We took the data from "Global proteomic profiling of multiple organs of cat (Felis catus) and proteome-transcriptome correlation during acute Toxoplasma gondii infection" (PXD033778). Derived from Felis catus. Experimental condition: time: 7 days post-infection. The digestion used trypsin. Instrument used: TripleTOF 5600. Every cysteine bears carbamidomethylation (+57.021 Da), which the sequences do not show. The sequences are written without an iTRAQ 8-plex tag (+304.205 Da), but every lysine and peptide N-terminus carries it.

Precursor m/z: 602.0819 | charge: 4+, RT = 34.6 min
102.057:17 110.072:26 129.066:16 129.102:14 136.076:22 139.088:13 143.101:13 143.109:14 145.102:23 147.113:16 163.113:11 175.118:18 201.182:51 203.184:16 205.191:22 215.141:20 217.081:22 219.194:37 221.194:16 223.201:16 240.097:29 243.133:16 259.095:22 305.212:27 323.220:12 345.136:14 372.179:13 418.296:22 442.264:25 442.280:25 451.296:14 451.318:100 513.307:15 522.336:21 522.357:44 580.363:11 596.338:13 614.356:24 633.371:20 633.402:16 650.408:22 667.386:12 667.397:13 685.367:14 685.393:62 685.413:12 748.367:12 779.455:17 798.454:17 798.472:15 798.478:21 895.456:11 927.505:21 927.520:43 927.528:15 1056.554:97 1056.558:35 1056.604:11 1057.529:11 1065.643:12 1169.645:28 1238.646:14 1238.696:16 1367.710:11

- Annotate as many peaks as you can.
  451.318 y1 | 522.357 y2 | 650.408 y3 | 779.455 y4 | 513.307 b2 | 614.356 b3 | 685.393 b4 | 798.478 b5 | 927.520 b6 | 1056.558 b7 | 1169.645 b8 | 667.386 b4-18 | 1367.710 b10-18 | 372.179 int LEE | 110.072 immonium H | 305.212 whole tag

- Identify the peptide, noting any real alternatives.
  HATALEELSEQLEQAK
Probability correct: 99%
Other candidates: none

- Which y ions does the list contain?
  y1, y2, y3 and y4.

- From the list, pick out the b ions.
  b2, b3, b4, b5, b6, b7 and b8.